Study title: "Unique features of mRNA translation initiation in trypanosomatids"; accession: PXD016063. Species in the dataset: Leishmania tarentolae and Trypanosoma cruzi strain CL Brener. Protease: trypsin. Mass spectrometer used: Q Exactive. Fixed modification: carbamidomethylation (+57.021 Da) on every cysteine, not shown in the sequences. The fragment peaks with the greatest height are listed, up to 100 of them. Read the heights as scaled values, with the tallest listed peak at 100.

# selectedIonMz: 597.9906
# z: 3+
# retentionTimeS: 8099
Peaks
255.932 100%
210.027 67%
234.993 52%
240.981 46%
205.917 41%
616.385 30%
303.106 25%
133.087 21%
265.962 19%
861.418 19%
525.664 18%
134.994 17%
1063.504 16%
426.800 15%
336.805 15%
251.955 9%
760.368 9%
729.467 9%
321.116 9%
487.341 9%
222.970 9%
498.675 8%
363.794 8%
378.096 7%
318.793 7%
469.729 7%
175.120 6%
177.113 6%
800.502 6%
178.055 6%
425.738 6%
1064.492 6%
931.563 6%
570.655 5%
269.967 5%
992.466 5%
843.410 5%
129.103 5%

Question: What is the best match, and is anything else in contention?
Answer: MRETIETMAIEIAKR (confidence 0.90)

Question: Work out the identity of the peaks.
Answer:
y1 +R: 175.12
y4 +IAK: 487.34
y5 +E: 616.39
y6 +I: 729.47
y7 +A: 800.50
y8 +M: 931.56
b6: 760.37
b7 +T: 861.42
b8 +M: 992.47
b9 +A: 1063.50
b7-H2O: 843.41

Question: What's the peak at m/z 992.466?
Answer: You are looking at b8 at m/z 992.466, which corresponds to the first 8 residues (MRETIETM), charge 1+.